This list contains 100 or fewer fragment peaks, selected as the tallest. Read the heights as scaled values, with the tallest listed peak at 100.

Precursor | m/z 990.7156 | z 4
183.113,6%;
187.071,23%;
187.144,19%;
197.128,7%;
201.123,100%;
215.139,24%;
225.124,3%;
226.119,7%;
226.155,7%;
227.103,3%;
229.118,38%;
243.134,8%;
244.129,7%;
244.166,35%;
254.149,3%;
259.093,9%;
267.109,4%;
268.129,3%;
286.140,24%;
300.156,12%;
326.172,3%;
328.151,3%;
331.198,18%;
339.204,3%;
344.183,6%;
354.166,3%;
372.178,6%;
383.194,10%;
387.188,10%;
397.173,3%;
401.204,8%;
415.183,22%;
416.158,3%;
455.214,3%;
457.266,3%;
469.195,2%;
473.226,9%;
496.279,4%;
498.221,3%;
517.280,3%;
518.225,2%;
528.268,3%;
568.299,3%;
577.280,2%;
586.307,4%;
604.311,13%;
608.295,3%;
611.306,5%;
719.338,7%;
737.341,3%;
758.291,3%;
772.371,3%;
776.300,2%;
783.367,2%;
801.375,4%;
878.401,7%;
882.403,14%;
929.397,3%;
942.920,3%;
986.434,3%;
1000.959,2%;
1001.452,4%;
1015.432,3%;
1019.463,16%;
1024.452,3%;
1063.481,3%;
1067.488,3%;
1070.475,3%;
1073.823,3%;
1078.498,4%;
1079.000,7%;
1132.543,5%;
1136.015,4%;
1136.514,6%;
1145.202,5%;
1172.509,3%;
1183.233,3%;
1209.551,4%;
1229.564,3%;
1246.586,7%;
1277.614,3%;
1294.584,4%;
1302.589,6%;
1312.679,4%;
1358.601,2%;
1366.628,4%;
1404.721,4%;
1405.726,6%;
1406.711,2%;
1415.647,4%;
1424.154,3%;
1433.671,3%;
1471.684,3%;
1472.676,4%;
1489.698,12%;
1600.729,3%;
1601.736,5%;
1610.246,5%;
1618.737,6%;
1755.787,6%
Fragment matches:
- 187.07: GE internal
- 187.14: IT-CO internal
- 197.13: IT-H2O internal
- 201.12: a2
- 215.14: IT internal
- 225.12: EI-H2O internal
- 226.16: y2-H2O
- 229.12: b2
- 243.13: EI internal
- 244.13: DK internal
- 244.17: y2
- 259.09: EE internal
- 267.11: EH internal
- 268.13: b3-H2O
- 286.14: b3
- 300.16: LGE internal
- 326.17: EIT-H2O internal
- 331.20: y3
- 344.18: EIT internal
- 354.17: IEE-H2O internal
- 372.18: IEE internal
- 387.19: a4
- 397.17: b4-H2O
- 401.20: GEIT internal
- 415.18: b4
- 416.16: HYD internal
- 457.27: EITI internal
- 473.23: TIEE internal
- 517.28: y4
- 528.27: b5
- 577.28: DKWF internal
- 586.31: y5-H2O
- 604.31: y5
- 611.31: b6-H2O
- 719.34: y6
- 878.40: y14²⁺
- 882.40: y7
- 942.92: y15²⁺
- 1001.45: y8-H2O
- 1019.46: y8
- 1078.50: y18²⁺
- 1079.00: y18²⁺ iso1
- 1132.54: y9
- 1136.02: y19²⁺
- 1136.51: y19²⁺ iso1
- 1209.55: y20²⁺
- 1229.56: y10-NH3
- 1246.59: y10
- 1302.59: y21²⁺
- 1366.63: y22²⁺
- 1415.65: y11-NH3
- 1424.15: y23²⁺
- 1471.68: y12-H2O
- 1472.68: y12-NH3
- 1489.70: y12
- 1600.73: y13-H2O
- 1601.74: y13-H2O iso1
- 1618.74: y13
- 1755.79: y14
Suggested sequence: DLGEITIEEIDKWFDTGLEHEGWNLHYDSWSPK 99%
Molecular formula: C181H255N43O58
Mass error: +0.2 ppm
Matched intensity: 81%
Order not fixed by the main ion series: D1-L2, T6-I10, T16-L18, G22-W23, P32-K33

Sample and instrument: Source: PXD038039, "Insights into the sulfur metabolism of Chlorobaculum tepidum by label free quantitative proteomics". Sample: Chlorobaculum tepidum TLS. Recorded for this sample: material: whole cell lysate; time: 40 hours post incubation. Proteins were subjected to digestion with trypsin. Ion dissociation was performed by HCD.